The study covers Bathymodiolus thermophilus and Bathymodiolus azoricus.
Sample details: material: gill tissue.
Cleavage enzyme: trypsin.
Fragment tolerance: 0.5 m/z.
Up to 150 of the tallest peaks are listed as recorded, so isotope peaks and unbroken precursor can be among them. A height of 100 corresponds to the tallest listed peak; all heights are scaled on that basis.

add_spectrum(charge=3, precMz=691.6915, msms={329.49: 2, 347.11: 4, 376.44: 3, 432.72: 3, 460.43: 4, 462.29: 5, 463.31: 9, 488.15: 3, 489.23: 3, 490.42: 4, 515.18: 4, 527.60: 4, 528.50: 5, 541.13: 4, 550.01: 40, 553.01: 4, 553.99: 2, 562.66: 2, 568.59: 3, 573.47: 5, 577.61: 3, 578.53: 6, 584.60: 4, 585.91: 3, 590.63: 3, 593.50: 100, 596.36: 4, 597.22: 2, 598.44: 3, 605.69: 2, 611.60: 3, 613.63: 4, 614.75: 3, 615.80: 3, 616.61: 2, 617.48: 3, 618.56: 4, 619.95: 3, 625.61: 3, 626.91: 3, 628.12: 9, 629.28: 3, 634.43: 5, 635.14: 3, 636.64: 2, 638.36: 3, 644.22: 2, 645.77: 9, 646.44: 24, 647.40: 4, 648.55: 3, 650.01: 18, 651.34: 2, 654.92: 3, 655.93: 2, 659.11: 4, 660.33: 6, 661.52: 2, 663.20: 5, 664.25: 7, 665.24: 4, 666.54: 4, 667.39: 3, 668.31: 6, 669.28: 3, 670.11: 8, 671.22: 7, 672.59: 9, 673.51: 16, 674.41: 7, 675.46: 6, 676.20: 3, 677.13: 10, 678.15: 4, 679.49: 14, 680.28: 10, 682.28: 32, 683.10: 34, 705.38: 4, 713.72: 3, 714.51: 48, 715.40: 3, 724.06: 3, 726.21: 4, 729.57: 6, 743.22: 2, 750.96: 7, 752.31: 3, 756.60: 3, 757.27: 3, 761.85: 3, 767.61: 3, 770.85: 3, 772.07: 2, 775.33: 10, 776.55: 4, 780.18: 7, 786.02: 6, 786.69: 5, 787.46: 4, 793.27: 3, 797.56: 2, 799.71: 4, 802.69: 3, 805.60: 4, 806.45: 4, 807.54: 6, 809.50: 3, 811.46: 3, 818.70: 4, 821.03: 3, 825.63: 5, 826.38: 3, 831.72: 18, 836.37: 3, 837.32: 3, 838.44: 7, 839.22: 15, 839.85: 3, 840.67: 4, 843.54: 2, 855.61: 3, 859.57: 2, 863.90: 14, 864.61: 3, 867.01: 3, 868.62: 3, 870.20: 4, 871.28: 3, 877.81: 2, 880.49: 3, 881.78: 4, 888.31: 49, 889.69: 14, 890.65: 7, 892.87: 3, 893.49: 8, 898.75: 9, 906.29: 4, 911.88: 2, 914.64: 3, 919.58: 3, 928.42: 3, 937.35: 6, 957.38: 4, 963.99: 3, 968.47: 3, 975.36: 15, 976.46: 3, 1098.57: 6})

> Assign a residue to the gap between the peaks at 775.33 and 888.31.
The gap equals 112.98 and corresponds to leucine or isoleucine (L/I), which has a residue mass of 113.08.

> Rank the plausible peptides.
SGEQLMEISPSQGGVILEAK
Est. probability: 99%
Lower-ranked matches: -

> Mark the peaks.
y11²⁺ = 550.01, y12²⁺ = 593.50, b6 = 646.44, b6+i = 647.40, y13²⁺ = 650.01, y6 = 672.59, y14²⁺ = 714.51, b7 = 775.33, b17²⁺ = 863.90, b8 = 888.31, b9 = 975.36, b9+i = 976.46, y11 = 1098.57

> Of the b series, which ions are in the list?
b6, b7, b8, b9 and b17.

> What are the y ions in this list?
y6, y11, y12, y13 and y14.

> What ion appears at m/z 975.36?
The peak at m/z 975.36 is the ion b9, which here means the first 9 residues (SGEQLMEIS), charge 1+.